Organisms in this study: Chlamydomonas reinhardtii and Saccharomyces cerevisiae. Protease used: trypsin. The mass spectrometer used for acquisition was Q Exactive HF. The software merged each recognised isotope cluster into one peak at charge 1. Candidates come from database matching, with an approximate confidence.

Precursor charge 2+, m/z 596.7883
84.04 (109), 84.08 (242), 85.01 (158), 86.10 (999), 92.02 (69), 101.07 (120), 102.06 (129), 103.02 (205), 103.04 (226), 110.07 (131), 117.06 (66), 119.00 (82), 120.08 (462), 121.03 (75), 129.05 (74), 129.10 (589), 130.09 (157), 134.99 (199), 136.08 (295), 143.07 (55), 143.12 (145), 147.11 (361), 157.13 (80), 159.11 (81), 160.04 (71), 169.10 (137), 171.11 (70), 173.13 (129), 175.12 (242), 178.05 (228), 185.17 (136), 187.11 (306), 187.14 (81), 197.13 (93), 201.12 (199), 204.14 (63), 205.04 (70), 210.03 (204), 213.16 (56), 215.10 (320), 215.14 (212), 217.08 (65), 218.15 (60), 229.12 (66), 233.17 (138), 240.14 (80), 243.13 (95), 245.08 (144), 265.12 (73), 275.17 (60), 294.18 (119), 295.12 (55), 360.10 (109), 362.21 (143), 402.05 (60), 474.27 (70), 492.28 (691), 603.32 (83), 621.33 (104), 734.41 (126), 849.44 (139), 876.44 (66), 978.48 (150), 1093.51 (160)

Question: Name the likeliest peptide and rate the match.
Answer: VDEDLEPTFK - 0.99

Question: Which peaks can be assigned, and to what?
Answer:
84.04	immonium E-H2O
84.08	immonium K-NH3
86.10	immonium L/I
102.06	immonium E
120.08	immonium F
129.10	y1-H2O
130.09	y1-NH3
147.11	y1
187.11	a2
201.12	internal-DL-CO
215.10	b2
215.14	internal-LE-CO
217.08	internal-DE-CO
229.12	internal-DL
243.13	internal-LE
245.08	internal-DE
294.18	y2
360.10	internal-DED
474.27	y4-H2O
492.28	y4
603.32	y5-H2O
621.33	y5
734.41	y6
849.44	y7
978.48	y8
1093.51	y9

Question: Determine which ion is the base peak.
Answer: Peak at m/z 86.10, assigned immonium L/I: the immonium ion of leucine or isoleucine.